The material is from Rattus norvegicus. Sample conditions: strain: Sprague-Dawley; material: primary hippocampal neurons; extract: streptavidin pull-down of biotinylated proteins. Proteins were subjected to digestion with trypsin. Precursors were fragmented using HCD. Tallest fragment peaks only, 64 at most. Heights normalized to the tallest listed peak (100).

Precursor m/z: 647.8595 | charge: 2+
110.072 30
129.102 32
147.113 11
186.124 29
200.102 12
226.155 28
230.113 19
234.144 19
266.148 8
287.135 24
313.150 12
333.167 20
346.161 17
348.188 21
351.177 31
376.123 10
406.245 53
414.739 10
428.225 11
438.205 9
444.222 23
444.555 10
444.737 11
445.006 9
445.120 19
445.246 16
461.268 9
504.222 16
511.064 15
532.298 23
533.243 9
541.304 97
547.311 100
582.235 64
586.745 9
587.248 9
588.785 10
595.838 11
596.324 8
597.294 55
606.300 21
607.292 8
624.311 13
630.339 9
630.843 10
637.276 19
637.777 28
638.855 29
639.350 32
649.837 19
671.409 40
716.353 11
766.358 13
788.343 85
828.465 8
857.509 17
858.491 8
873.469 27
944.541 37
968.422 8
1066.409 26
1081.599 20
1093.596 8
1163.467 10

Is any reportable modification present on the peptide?
No modification to report.

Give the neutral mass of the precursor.
The value is 1293.704 Da, the product of (m/z − 1.00728) and 2.

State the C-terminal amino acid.
Lysine, K.

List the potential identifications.
NVHSSVPLLNSK (0.99)

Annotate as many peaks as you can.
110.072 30 Imm-H
129.102 32 y1-H2O
147.113 11 y1
186.124 29 a2
200.102 12 unassigned
226.155 28 unassigned
230.113 19 unassigned
234.144 19 y2
266.148 8 unassigned
287.135 24 unassigned
313.150 12 unassigned
333.167 20 b3-H2O
346.161 17 unassigned
348.188 21 y3
351.177 31 b3
376.123 10 unassigned
406.245 53 unassigned
414.739 10 unassigned
428.225 11 unassigned
438.205 9 b4
444.222 23 unassigned
444.555 10 unassigned
444.737 11 unassigned
445.006 9 unassigned
445.120 19 unassigned
445.246 16 unassigned
461.268 9 y4
504.222 16 unassigned
511.064 15 unassigned
532.298 23 y10-H2O++
533.243 9 unassigned
541.304 97 y10++
547.311 100 unassigned
582.235 64 unassigned
586.745 9 unassigned
587.248 9 unassigned
588.785 10 unassigned
595.838 11 unassigned
596.324 8 unassigned
597.294 55 unassigned
606.300 21 b6-H2O
607.292 8 unassigned
624.311 13 b6
630.339 9 unassigned
630.843 10 unassigned
637.276 19 unassigned
637.777 28 unassigned
638.855 29 p-H2O++
639.350 32 p-NH3++
649.837 19 unassigned
671.409 40 y6
716.353 11 unassigned
766.358 13 unassigned
788.343 85 unassigned
828.465 8 unassigned
857.509 17 y8
858.491 8 unassigned
873.469 27 unassigned
944.541 37 y9
968.422 8 unassigned
1066.409 26 unassigned
1081.599 20 y10
1093.596 8 unassigned
1163.467 10 unassigned

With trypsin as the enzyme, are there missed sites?
There are none.